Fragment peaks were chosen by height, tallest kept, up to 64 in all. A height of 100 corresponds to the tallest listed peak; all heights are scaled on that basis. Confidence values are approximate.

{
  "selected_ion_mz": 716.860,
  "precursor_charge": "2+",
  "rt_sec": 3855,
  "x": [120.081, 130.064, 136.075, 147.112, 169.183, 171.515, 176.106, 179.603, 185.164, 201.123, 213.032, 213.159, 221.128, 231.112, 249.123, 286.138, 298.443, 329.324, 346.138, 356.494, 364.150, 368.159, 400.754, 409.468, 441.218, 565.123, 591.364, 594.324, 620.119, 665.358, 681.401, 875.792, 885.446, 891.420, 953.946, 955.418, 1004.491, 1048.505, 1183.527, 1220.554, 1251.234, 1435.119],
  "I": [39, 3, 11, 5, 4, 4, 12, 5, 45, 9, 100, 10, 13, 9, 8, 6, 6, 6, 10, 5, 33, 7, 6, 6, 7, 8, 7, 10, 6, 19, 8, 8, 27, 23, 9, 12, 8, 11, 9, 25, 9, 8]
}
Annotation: y1+ +K at 147.11; y6+ at 594.32; y7+ +A at 665.36; y9+ +GY at 885.45; y10+ +Y at 1048.51; y12+ +GD at 1220.55; b2+ +VL at 213.16; a2+ at 185.16; int. LGD at 286.14; Imm-F at 120.08; Imm-Y at 136.08
Match: VLGDYGYATAAFGK
Confidence: probable, 90%
Other contenders: none
Modifications: none | Chemical formula: C67H97N15O20 | Monoisotopic mass: 1431.7034 Da | Intensity explained: 36% | Protein: Arylsulfatase (THSYN_07015, A0A2K8UGM0) | Position in protein: 152-165 | Neutral mass: 1431.705 Da
Probably co-isolated: FTDLGIDDNFM(+15.99)K, 2+, precursor 716.33. Ions: b2+ at 249.12; b3+ at 364.15; y3+ at 441.22; y8+ at 955.42; y10+ at 1183.53

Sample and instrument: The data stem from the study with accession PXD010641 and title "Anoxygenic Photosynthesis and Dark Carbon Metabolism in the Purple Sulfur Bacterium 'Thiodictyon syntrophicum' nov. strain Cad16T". Material from Candidatus Thiodictyon syntrophicum str. Cad16 was analysed. Cell pellets lysed in sodium deoxycholate, sonicated, digested with iST kit; nanoLC C18 column, Q Exactive DDA, label-free quantification with MaxQuant. The sample: strain: Cad16T; genome: GCA_002813775.1; material: cells from in situ dialysis bag culture; medium: autotrophic Pfennig's medium II; setting: Lake Cadagno chemocline, in situ. enzyme=trypsin. Run on Q Exactive, fragmented with HCD.